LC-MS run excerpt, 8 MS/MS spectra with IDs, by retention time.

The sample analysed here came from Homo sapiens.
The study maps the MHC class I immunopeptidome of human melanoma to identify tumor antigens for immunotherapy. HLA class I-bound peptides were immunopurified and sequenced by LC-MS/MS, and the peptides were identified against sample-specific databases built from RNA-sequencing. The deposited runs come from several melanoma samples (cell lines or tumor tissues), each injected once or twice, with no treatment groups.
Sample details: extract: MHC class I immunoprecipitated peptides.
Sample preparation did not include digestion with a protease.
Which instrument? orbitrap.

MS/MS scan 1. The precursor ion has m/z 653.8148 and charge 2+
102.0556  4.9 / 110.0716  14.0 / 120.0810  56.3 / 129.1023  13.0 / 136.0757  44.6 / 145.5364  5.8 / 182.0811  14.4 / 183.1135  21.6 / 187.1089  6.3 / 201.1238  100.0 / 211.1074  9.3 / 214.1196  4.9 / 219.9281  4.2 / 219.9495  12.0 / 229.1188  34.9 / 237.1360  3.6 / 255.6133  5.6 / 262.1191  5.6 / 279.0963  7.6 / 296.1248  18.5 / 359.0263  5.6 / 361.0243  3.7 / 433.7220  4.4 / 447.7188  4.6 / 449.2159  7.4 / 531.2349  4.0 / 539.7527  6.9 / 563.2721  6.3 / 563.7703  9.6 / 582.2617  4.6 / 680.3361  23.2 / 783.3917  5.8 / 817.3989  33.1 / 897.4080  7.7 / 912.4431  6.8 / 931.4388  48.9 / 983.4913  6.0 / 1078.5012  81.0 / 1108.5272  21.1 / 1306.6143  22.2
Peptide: EVFNHREVNY
ID confidence: 99%
Runners-up: nothing close
Mods: none
Chemical formula: C58H83N17O18
Monoisotopic mass: 1305.6102 Da
Taxon: Homo sapiens
Identified fragments: a2 (201.1238) | y8 (1078.5012) | imm(F) (120.0810) | y7 (931.4388) | imm(Y) (136.0757) | b2 (229.1188) | y6 (817.3989) | y5 (680.3361) | p (1306.6143) | b9-17 (1108.5272) | y2 (296.1248) | y1 (182.0811) | imm(H) (110.0716) | b2-18 (211.1074) | y2-17 (279.0963) | y8^2 (539.7527) | b7 (912.4431) | b9^2 (563.2721) | b6 (783.3917) | FN internal (262.1191) | VN internal (214.1196) | a1 (102.0556) | b7-18^2 (447.7188)

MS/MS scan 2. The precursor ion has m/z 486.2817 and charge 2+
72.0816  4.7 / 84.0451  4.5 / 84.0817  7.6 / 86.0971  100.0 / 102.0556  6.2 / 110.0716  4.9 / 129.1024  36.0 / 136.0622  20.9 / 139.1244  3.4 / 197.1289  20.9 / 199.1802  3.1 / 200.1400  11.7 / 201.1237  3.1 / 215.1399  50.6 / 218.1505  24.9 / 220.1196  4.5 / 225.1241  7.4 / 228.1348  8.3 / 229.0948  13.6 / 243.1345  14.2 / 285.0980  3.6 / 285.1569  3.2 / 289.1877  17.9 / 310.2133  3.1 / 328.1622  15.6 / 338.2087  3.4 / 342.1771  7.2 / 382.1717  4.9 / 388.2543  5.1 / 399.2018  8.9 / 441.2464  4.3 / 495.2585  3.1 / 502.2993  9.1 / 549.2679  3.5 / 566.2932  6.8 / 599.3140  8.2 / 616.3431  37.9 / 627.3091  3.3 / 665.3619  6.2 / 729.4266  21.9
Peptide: ELINNVAKA
ID confidence: 99%
Runners-up: nothing close
Mods: none
Chemical formula: C42H74N12O14
Monoisotopic mass: 970.5447 Da
Taxon: Homo sapiens
Identified fragments: imm(L/I) (86.0971) | a2 (215.1399) | y6 (616.3431) | y2 (218.1505) | y7 (729.4266) | y3 (289.1877) | NNV internal (328.1622) | b2 (243.1345) | NN internal (229.0948) | y2-18 (200.1400) | y5 (502.2993) | NNVA internal (399.2018) | IN internal (228.1348) | y6-17 (599.3140) | imm(K-17) (84.0817) | b2-18 (225.1241) | INN internal (342.1771) | b5-18 (566.2932) | b6-18 (665.3619) | a1 (102.0556) | y4 (388.2543) | imm(V) (72.0816) | imm(E-18) (84.0451) | INNV internal (441.2464) | b3-18 (338.2087) | NVA internal (285.1569) | y2-17 (201.1237)

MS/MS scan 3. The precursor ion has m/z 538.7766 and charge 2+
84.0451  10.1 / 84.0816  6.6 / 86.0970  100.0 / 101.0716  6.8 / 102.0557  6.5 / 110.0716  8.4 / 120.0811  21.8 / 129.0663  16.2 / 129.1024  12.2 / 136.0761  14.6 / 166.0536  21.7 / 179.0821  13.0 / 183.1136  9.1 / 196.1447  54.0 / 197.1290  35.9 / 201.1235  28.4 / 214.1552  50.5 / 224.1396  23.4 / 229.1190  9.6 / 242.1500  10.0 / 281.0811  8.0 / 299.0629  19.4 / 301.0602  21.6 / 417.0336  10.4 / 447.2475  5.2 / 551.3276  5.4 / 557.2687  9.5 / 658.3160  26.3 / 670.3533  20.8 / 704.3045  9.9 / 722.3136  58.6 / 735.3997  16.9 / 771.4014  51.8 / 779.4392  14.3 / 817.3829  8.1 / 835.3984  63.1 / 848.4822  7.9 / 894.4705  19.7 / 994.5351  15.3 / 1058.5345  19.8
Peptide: QIIGRIDDM(ox)
ID confidence: 99%
Runners-up: nothing close
Mods: oxidation on M9
Chemical formula: C44H77N13O16S
Monoisotopic mass: 1075.5332 Da
Taxon: Homo sapiens
Identified fragments: imm(L/I) (86.0970) | y7 (835.3984) | y6 (722.3136) | y7-64 (771.4014) | a2 (214.1552) | ID-28 internal (201.1235) | y6-64 (658.3160) | b2-18 (224.1396) | y1 (166.0536) | b8-17 (894.4705) | b7-17 (779.4392) | imm(Q-17) (84.0451) | b2 (242.1500) | y6-18 (704.3045) | ID internal (229.1190) | y7-18 (817.3829) | y2 (281.0811) | a1 (101.0716) | y1-64 (102.0557) | b5-17 (551.3276) | b8-18^2 (447.2475)

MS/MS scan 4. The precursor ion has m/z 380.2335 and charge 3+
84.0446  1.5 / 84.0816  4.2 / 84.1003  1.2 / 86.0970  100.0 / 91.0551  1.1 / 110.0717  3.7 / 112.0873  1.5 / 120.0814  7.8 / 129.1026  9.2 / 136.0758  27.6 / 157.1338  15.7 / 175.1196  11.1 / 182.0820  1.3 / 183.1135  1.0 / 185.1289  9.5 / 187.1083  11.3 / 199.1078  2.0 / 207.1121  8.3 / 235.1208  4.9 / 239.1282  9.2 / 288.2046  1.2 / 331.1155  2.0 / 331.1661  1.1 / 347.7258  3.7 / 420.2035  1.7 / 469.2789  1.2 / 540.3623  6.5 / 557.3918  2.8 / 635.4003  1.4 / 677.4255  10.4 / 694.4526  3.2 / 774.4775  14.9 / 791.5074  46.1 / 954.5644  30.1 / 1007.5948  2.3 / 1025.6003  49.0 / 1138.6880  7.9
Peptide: IAYPHLRIR
ID confidence: 99%
Runners-up: nothing close
Mods: none
Chemical formula: C53H87N17O11
Monoisotopic mass: 1137.6771 Da
Taxon: Homo sapiens
Identified fragments: imm(L/I) (86.0970) | y8 (1025.6003) | y6 (791.5074) | y7 (954.5644) | imm(Y) (136.0758) | a2 (157.1338) | y6-17 (774.4775) | y1 (175.1196) | y5-17 (677.4255) | b2 (185.1289) | p (1138.6880) | y4-17 (540.3623) | PH internal (235.1208) | imm(H) (110.0717) | y5^2 (347.7258) | y5 (694.4526) | y4 (557.3918) | imm(R-17) (112.0873) | y2 (288.2046) | y7-17^2 (469.2789)

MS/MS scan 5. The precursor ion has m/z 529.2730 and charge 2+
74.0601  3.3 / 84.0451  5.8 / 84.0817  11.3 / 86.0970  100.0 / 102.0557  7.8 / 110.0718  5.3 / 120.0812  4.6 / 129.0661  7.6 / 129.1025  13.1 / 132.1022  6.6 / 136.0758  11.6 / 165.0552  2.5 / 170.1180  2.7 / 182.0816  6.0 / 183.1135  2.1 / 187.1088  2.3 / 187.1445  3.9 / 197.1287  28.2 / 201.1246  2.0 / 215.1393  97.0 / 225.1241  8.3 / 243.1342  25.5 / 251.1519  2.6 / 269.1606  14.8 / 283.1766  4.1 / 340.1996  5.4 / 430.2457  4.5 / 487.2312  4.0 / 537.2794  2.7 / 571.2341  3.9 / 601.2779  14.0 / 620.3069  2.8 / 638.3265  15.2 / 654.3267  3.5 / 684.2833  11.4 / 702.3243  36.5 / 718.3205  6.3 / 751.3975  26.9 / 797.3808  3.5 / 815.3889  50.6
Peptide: EIITNM(ox)AHL
ID confidence: 99%
Runners-up: nothing close
Mods: oxidation on M6
Chemical formula: C45H76N12O15S
Monoisotopic mass: 1056.5274 Da
Taxon: Homo sapiens
Identified fragments: imm(L/I) (86.0970) | a2 (215.1393) | y6 (702.3243) | b2 (243.1342) | y6-64 (638.3265) | y2 (269.1606) | y5 (601.2779) | b2-18 (225.1241) | a1 (102.0557) | y1 (132.1022) | imm(E-18) (84.0451) | y3 (340.1996) | imm(H) (110.0718) | y4 (487.2312) | imm(T) (74.0601) | y5-64 (537.2794) | y2-18 (251.1519)

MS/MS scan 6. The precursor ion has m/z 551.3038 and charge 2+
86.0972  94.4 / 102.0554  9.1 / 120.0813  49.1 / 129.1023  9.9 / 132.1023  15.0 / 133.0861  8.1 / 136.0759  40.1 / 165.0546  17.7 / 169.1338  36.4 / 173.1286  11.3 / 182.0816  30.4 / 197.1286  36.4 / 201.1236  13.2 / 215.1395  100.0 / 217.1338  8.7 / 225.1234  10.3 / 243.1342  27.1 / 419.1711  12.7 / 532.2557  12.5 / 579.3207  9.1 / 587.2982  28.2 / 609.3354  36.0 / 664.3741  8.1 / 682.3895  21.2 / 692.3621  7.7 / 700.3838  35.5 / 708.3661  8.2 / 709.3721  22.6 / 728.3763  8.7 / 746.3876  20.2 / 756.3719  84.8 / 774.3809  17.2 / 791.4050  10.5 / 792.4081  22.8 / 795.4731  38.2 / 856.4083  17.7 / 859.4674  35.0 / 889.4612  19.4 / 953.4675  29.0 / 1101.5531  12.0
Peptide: EIIDRM(ox)PVI
ID confidence: 99%
Runners-up: nothing close
Mods: oxidation on M6
Chemical formula: C48H84N12O15S
Monoisotopic mass: 1100.5900 Da
Taxon: Homo sapiens
Identified fragments: a2 (215.1395) | imm(L/I) (86.0972) | b6-18 (756.3719) | y7-64 (795.4731) | PV internal (197.1286) | PV-28 internal (169.1338) | b5-18 (609.3354) | y7 (859.4674) | b8-17 (953.4675) | b2 (243.1342) | y6-64 (682.3895) | y6 (746.3876) | b6 (774.3809) | y1 (132.1023) | DRM(ox) internal (419.1711) | IDRM(ox) internal (532.2557) | b2-18 (225.1234) | a1 (102.0554) | y6-18 (728.3763)

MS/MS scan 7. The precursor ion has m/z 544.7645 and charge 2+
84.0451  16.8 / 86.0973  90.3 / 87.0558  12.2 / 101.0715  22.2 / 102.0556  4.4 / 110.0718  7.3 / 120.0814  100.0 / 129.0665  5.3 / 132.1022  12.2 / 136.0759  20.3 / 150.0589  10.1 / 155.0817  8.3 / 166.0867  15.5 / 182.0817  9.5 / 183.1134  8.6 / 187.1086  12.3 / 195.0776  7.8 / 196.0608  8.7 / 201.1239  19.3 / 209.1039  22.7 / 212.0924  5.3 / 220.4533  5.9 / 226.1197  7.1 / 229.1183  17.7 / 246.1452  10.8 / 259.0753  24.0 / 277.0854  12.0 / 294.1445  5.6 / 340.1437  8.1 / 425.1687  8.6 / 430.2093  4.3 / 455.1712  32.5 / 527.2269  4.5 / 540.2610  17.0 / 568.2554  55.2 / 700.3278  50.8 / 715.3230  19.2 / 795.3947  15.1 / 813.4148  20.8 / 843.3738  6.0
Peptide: AHMDIFQNL
ID confidence: 99%
Runners-up: nothing close
Mods: none
Chemical formula: C48H73N13O14S
Monoisotopic mass: 1087.5121 Da
Taxon: Homo sapiens
Identified fragments: imm(F) (120.0814) | imm(L/I) (86.0973) | b5 (568.2554) | b4 (455.1712) | b2 (209.1039) | imm(Q) (101.0715) | b6 (715.3230) | y2-17 (229.1183) | a5 (540.2610) | imm(Q-17) (84.0451) | y1 (132.1022) | imm(N) (87.0558) | y2 (246.1452) | b3 (340.1437) | imm(H) (110.0718)

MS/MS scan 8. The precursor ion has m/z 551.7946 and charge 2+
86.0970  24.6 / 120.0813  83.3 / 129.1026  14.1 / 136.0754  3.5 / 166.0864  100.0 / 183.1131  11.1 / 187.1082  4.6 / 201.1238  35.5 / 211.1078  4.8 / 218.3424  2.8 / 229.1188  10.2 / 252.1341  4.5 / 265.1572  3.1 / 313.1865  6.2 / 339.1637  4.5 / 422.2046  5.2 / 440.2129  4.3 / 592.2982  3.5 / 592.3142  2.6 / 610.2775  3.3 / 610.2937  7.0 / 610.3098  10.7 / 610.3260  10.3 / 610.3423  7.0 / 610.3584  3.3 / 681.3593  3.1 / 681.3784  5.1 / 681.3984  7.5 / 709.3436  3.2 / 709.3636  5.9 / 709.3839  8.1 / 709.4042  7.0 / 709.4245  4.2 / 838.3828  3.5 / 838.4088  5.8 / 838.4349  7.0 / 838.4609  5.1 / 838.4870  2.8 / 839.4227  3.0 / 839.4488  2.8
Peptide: EVPINDAVVF
ID confidence: 85%
Runners-up: nothing close
Mods: none
Chemical formula: C51H79N11O16
Monoisotopic mass: 1101.5706 Da
Taxon: Homo sapiens
Identified fragments: y1 (166.0864) | imm(F) (120.0813) | a2 (201.1238) | imm(L/I) (86.0970) | b2 (229.1188) | b8 (838.4349) | b2-18 (211.1078) | PIND internal (440.2129) | y2 (265.1572)